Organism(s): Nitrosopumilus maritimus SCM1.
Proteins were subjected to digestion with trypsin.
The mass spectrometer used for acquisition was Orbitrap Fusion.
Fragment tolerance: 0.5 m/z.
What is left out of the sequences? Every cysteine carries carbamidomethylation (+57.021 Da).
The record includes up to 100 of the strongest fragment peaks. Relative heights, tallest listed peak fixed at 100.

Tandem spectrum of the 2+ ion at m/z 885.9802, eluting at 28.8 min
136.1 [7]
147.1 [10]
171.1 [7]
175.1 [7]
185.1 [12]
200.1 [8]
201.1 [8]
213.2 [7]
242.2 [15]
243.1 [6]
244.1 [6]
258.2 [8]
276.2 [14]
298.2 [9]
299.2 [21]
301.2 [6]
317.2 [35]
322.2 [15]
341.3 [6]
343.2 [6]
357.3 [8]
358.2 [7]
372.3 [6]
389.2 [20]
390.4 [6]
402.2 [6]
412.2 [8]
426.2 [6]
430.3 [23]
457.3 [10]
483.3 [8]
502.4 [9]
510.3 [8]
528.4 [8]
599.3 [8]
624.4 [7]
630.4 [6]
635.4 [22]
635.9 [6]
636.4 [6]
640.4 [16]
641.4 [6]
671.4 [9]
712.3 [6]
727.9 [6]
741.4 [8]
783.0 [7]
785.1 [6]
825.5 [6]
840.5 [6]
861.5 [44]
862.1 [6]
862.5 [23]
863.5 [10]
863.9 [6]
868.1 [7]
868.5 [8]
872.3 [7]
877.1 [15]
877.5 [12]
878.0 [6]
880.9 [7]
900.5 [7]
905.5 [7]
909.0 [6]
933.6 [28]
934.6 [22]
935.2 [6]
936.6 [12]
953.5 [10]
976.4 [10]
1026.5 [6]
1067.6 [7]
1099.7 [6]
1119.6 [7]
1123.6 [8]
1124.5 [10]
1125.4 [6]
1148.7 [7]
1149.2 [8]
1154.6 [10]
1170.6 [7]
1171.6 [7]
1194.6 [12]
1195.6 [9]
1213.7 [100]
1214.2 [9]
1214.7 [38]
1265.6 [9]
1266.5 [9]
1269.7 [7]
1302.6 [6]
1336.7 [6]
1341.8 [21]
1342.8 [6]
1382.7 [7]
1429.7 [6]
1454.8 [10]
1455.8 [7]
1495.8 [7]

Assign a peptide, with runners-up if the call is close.
1. STQIKPEELNEILEK: 0.99

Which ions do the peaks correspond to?
ion	m/z
y1	147.1
b2-H2O	171.1
y2-H2O	258.2
y2	276.2
b3-H2O	299.2
b3	317.2
y3-NH3	372.3
y3	389.2
y3 isotope	390.4
a4	402.2
b4-H2O	412.2
b4	430.3
b8++	457.3
y4	502.4
b11++	635.4
y11++	671.4
y12++	727.9
y7-H2O	840.5
parent-H2O++	877.1
b9	1026.5
b10-NH3	1123.6
y10	1213.7
b11	1269.7
y11	1341.8
y11 isotope	1342.8
b12	1382.7
y12	1454.8
y12 isotope	1455.8
b13	1495.8